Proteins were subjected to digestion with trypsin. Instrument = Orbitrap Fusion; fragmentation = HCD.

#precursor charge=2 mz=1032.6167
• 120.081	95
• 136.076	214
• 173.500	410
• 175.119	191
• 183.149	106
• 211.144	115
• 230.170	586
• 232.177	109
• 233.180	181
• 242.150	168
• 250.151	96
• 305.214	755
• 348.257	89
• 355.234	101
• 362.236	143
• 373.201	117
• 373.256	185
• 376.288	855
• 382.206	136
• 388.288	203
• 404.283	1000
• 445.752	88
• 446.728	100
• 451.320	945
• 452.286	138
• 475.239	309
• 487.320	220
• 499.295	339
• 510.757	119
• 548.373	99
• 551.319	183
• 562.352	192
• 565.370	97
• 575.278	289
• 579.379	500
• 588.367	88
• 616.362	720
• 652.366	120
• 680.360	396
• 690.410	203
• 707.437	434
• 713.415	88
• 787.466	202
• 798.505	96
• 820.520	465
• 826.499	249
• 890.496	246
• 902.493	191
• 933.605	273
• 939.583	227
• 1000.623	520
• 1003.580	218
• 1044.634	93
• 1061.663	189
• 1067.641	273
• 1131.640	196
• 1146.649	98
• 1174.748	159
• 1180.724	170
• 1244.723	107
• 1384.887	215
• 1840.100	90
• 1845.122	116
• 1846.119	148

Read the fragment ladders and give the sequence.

At charge 2+, a precursor m/z of 1032.6167 gives a neutral mass of 2063.219 Da.

y fragments, read from the C-terminus, starting with one water and one proton (19.018):
y1 451.320: +432.302 = K(+304.21)
y2 579.379: +128.059 = Q
y3 707.437: +128.058 = Q
y4 820.520: +113.083 = L/I
y5 933.605: +113.085 = L/I
y6 1061.663: +128.058 = Q
y7 1174.748: +113.085 = L/I
y9 1384.887: +210.139 = a gap that fits L/I + P (order open)
Whole peptide (MH+) minus the last y ion: 679.34 = a gap (residues unknown)

Start at 1.007 (a proton) and follow the b series from the N-terminus:
b1 404.283: +403.276 = V with the terminal +304.21
b2 551.319: +147.036 = M(+15.99)
b3 680.360: +129.041 = E
b5 890.496: +210.136 = a gap that fits L/I + P (order open)
b6 1003.580: +113.084 = L/I
b7 1131.640: +128.060 = Q
b8 1244.723: +113.083 = L/I

Putting the steps together: (tmtpro)-VM(ox)E<gap 210.136>LQLLQQK(tmtpro). This is not a full sequence. L is written for L/I.

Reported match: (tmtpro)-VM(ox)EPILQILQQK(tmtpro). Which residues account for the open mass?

210.136 = PI (calculated 210.137)
The peptide's calculated mass is 2063.231 Da.

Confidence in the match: 90%
Assigned peaks:
183.149: PI-CO internal
211.144: PI internal
242.150: LQ internal
305.214: whole tag
355.234: ILQ internal
376.288: a1
404.283: b1
451.320: y1
452.286: PILQ internal
487.320: b2-CH4SO
551.319: b2
562.352: y2-NH3
565.370: PILQI internal
579.379: y2
616.362: b3-CH4SO
652.366: a3
680.360: b3
690.410: y3-NH3
707.437: y3
713.415: b4-CH4SO
820.520: y4
826.499: b5-CH4SO
890.496: b5
933.605: y5
939.583: b6-CH4SO
1000.623: prec-CH4SO(2+)
1003.580: b6
1044.634: y6-NH3
1061.663: y6
1067.641: b7-CH4SO
1131.640: b7
1174.748: y7
1180.724: b8-CH4SO
1244.723: b8
1384.887: y9